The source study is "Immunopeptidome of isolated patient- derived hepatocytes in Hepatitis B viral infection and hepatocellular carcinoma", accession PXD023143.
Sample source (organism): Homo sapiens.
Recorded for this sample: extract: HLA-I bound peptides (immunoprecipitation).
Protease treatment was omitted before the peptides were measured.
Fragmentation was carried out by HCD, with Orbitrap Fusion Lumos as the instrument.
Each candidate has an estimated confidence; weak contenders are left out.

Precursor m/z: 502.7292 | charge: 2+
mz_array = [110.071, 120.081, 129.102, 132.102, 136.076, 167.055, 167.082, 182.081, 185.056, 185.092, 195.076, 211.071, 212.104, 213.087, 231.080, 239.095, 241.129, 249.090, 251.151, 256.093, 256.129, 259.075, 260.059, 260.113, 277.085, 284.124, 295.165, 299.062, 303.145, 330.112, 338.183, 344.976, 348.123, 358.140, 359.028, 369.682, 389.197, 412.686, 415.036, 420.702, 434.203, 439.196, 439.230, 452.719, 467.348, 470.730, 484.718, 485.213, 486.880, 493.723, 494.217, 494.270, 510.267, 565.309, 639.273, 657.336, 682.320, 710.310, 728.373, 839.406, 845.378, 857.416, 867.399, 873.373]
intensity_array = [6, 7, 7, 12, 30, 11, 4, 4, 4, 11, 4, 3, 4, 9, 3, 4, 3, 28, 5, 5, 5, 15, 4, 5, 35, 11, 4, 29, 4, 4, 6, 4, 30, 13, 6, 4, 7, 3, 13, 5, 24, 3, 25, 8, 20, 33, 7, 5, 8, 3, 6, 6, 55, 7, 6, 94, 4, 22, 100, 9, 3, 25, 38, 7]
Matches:
* M(ox)EAFATRY, probability 0.99
Theoretical neutral mass: 1003.4433 Da | Precursor mass error: +0.5 ppm | Matched intensity: 60% | Bonds covered: 7 of 7 | Protein: Cytohesin-4 (CYTH4, Q9UIA0) | Location: 164-171 | Protein's organism: Homo sapiens | Residues whose order the peaks leave open: none
Labelled peaks:
182.081  y1
338.183  y2
439.230  y3
510.267  y4
657.336  y5
728.373  y6
857.416  y7
277.085  b2
348.123  b3
839.406  y7-18
420.702  y7-17^2
213.087  b2-64
259.075  b2-18
284.124  b3-64
330.112  b3-18
249.090  a2
470.730  p-64^2
493.723  p-18^2
494.217  p-17^2
120.081  F immonium
136.076  Y immonium